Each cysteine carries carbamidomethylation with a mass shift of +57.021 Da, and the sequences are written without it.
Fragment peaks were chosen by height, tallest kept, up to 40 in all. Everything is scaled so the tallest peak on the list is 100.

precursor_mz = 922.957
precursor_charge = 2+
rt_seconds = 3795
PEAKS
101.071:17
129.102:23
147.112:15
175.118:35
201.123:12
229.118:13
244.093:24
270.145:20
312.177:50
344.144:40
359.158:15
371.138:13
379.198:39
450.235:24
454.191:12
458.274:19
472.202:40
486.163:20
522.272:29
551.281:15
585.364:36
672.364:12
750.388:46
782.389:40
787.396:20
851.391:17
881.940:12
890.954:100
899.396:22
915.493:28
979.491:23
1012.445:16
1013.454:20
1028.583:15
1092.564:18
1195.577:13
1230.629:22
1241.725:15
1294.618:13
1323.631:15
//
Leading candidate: [Gln->pyro-Glu]-QGLPATSDIKDVDSLM[Oxidation]R, confident
Calculated monoisotopic mass: 1843.8986 Da
Intensity explained: 60%
Bonds covered: 9 of 16
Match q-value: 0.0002
From protein: Phospholipid-transporting ATPase IA (ATP8A1, Q9Y2Q0)
Protein's organism: Homo sapiens
Order taken from the database: Q1-L3, S7-D8, D11-D13, S14-M16
Fragment assignments:
m/z 175.118: y1
m/z 522.272: y4
m/z 851.391: y7
m/z 979.491: y8
m/z 1092.564: y9
m/z 1294.618: y11
m/z 782.389: y14(2+)
m/z 379.198: b4
m/z 450.235: b5
m/z 551.281: b6
m/z 1323.631: b13
m/z 458.274: y4-CH4SO
m/z 672.364: y6-CH4SO
m/z 787.396: y7-CH4SO
m/z 915.493: y8-CH4SO
m/z 1230.629: y11-CH4SO
m/z 750.388: y14-CH4SO(2+)
m/z 890.954: prec-CH4SO(2+)
m/z 270.145: PAT internal
m/z 472.202: PATSD internal
m/z 101.071: imm Q

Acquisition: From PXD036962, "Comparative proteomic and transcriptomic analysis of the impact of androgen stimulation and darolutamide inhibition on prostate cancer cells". Taxon: Homo sapiens. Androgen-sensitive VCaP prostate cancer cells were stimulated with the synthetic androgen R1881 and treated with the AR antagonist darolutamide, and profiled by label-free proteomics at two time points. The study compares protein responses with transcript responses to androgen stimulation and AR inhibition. Recorded for this sample: strain: VCaP; material: prostate cancer cell line. Digestion: trypsin. Instrument and fragmentation method: Q Exactive Plus, HCD.